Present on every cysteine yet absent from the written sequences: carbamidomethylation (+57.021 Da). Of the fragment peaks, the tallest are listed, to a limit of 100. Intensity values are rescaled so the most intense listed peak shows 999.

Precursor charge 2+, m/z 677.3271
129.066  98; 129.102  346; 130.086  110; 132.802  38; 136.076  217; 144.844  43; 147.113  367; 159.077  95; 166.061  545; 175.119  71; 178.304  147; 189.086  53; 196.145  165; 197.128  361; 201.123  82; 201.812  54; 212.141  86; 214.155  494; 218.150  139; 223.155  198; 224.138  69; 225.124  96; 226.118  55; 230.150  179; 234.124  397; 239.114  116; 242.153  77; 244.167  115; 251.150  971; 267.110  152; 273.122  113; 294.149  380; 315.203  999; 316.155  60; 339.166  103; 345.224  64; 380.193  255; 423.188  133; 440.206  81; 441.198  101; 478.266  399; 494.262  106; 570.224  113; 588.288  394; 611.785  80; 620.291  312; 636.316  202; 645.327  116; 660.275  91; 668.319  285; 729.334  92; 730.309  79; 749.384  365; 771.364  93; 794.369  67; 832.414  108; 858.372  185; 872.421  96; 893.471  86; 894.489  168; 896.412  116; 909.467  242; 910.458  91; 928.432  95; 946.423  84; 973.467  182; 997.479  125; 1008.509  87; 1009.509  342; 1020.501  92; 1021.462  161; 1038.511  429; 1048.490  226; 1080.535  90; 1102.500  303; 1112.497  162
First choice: QIDTM[+15.9949]AAEYPAK [almost certain, 99%]
Elemental formula: C58H92N14O21S
Calculated monoisotopic mass: 1352.6282 Da
Error: +8.4 ppm
Share of listed intensity explained: 37%
Bonds covered: 8 of 11
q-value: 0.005
Order not fixed by the main ion series: Q1-I2, A6-E8
Explained peaks: y1-H2O at 129.102 | y1-NH3 at 130.086 | immonium Y at 136.076 | y1 at 147.113 | y2-NH3 at 201.123 | a2 at 214.155 | y2 at 218.150 | b2-H2O at 224.138 | b2-NH3 at 225.124 | b2 at 242.153 | y3 at 315.203 | b3-H2O at 339.166 | b4-NH3 at 441.198 | y4 at 478.266 | precursor-CH4SO++ at 645.327 | precursor-H2O++ at 668.319 | b7-H2O at 729.334 | b7-NH3 at 730.309 | y7 at 749.384 | b8-H2O at 858.372 | y8 at 896.412 | y9 at 997.479 | y10-CH4SO at 1048.490 | y10 at 1112.497

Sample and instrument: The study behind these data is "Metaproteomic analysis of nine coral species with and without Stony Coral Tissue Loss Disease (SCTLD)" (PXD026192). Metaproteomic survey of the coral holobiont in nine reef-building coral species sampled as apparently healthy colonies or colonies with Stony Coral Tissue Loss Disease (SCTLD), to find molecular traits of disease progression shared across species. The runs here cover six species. Sample conditions: organism: Colpophyllia natans; material: coral nubbin (tissue with skeleton). The digest was prepared with trypsin. The data come from Orbitrap Fusion Lumos.